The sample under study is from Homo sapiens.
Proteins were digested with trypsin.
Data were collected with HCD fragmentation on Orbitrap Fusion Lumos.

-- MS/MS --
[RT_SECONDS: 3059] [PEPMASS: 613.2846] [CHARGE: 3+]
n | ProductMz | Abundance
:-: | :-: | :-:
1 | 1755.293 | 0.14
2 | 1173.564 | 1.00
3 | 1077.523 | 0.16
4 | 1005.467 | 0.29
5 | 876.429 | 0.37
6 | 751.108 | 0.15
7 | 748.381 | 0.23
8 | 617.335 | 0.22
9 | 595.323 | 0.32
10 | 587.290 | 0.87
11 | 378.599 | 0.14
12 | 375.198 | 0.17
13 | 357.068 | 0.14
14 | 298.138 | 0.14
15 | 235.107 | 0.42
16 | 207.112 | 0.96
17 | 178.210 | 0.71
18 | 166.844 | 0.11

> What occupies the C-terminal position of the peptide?
Arginine [R].

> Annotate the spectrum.
207.112 a2, 235.107 b2, 298.138 internal PAE, 375.198 y3, 587.290 y9++, 617.335 y4, 748.381 y5, 876.429 y6, 1005.467 y7, 1173.564 y9

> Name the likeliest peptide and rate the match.
1) AYVDDTPAEQMK[+114.0429]AER - 0.99

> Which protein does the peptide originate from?
Bifunctional glutamate/proline--tRNA ligase (EPRS1, P07814), residues 289 to 303.